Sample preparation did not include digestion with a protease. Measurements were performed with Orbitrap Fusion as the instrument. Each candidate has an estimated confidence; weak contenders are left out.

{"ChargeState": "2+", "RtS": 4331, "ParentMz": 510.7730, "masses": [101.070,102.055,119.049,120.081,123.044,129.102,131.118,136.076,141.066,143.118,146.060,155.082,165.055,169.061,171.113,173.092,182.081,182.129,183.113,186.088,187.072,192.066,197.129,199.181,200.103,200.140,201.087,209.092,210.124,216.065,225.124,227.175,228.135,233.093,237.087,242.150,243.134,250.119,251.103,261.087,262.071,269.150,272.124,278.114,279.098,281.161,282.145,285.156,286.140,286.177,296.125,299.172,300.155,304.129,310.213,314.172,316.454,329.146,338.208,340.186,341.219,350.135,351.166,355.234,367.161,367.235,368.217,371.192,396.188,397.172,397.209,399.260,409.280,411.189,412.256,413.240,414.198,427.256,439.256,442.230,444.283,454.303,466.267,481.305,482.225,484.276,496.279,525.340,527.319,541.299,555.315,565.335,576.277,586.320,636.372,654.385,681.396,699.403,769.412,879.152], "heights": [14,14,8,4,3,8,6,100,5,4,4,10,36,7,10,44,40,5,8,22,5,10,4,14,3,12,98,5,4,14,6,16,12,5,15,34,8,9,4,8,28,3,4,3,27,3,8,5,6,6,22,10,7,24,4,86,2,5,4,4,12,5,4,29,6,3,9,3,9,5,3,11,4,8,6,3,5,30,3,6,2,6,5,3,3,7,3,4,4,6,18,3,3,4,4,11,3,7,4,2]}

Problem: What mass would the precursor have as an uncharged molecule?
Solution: It comes to 1019.531 Da, via (m/z − 1.00728) × 2.

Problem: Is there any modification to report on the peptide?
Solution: No, there is none to report.

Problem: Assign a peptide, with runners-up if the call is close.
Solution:
#1 AELLQVANY (confidence 0.99)

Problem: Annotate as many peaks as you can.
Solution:
101.070,imm(Q)
102.055,imm(E)
136.076,imm(Y)
143.118,int VA-CO
171.113,int VA
173.092,a2
182.081,y1
186.088,int AN
199.181,int LL-CO
200.140,int QV-CO
201.087,b2
225.124,int EL-H2O
227.175,int LL
228.135,int QV
242.150,int LQ
243.134,int EL
278.114,y2-H2O
279.098,y2-NH3
285.156,int VAN
286.177,a3
296.125,y2
299.172,int QVA
314.172,b3
341.219,int LQV
350.135,y3-NH3
355.234,int LLQ
367.161,y3
399.260,a4
412.256,int LQVA
427.256,b4
454.303,int LLQV
484.276,int ELLQ
527.319,a5
555.315,b5
636.372,b6-H2O
654.385,b6

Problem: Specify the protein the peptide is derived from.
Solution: Prolyl 4-hydroxylase subunit alpha-2 (P4HA2, O15460), residues 413 to 421.